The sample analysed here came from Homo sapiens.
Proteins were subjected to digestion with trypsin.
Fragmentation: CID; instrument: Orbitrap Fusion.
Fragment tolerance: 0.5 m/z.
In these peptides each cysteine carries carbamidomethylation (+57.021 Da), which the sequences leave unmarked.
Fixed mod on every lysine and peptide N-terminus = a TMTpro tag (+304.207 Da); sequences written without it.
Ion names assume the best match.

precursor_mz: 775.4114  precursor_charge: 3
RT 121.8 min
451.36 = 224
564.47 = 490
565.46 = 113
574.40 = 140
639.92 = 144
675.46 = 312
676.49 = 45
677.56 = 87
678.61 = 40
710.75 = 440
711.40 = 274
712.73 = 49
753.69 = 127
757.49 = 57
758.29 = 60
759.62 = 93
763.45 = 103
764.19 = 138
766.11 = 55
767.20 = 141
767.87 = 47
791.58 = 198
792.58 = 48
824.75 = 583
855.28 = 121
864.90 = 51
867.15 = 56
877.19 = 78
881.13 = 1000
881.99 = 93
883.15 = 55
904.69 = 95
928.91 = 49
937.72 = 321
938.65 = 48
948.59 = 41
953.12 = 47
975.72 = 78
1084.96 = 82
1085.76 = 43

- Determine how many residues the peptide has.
  The peptide is 15 residues long.

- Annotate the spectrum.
  451.36 [y(1)], 564.47 [y(2)], 677.56 [y(3)], 791.58 [y(4)], 904.69 [y(5)], 975.72 [y(6)], 953.12 [y(14)(2+)], 574.40 [b(7)(2+)], 639.92 [b(8)(2+)], 675.46 [b(9)(2+)], 710.75 [b(10)(2+)], 824.75 [b(12)(2+)], 881.13 [b(13)(2+)], 937.72 [b(14)(2+)], 565.46 [y(2) isotope], 678.61 [y(3) isotope], 792.58 [y(4) isotope]

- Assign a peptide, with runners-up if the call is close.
  DVESCHDMAALNILK
Estimated probability: 0.99

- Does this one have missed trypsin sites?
  It has none.

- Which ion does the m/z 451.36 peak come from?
  The signal at m/z 451.36 is annotated y(1): the last residue (K), charge 1+.